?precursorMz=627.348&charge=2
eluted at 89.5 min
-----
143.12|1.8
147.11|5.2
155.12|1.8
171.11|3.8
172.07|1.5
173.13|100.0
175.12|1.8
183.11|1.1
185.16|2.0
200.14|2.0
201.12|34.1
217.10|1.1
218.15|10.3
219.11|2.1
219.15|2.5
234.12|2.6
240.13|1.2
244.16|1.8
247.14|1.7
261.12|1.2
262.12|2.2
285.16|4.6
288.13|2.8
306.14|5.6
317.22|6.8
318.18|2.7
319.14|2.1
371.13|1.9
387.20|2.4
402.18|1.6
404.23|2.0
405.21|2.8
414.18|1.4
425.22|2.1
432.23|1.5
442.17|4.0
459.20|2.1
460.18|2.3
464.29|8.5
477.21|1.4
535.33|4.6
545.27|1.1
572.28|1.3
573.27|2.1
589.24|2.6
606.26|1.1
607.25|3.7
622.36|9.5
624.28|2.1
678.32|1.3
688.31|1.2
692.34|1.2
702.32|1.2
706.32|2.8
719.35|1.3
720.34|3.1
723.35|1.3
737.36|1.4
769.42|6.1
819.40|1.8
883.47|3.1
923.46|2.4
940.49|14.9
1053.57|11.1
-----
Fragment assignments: y1+ +K (147.11), y2+ +A (218.15), y3+ +V (317.22), y4+ +F (464.29), y5+ +A (535.33), y6+ +S (622.36), y7+ +F (769.42), y8+ +N (883.47), y9+ +G (940.49), y10+ +L (1053.57), b2+ +TV (201.12), y2-H2O+ (200.14), y9-NH3+ (923.46), b2-H2O+ (183.11), a2+ (173.13), int LG-CO (143.12), int LG (171.11), int GN (172.07), int AF (219.11), int FV-CO (219.15), int NF-CO (234.12), int FV (247.14), int NF (262.12), int LGN (285.16), int FSA-H2O (288.13), int FSA (306.14), int AFV (318.18), int GNF (319.14), int SAFV (405.21), int LGNF (432.23)
Call: TVLGNFSAFVAK
Conf.: 99%
PTMs: none | Explained intensity: 81% | Bonds covered: 10 of 11 | Protein: Albumin (ALB, P35747) | Taxon: Equus caballus | Neutral mass: 1252.681 Da | Order taken from the database: T1-V2

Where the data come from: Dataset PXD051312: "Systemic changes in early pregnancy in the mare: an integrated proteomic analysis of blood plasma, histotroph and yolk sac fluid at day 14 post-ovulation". The sample analysed here came from Equus caballus. Plasma lysed in Na2CO3 with inhibitors, sonicated, urea/thiourea denatured, reduced (DTT), alkylated (iodoacetamide), Lys-C/trypsin digested, lipids precipitated with formic acid, desalted; processed in batches of 12; LC-MS/MS on Orbitrap (Exactive Plus / Exploris 480). The digest was prepared with trypsin. The technique used to fragment the peptides was HCD.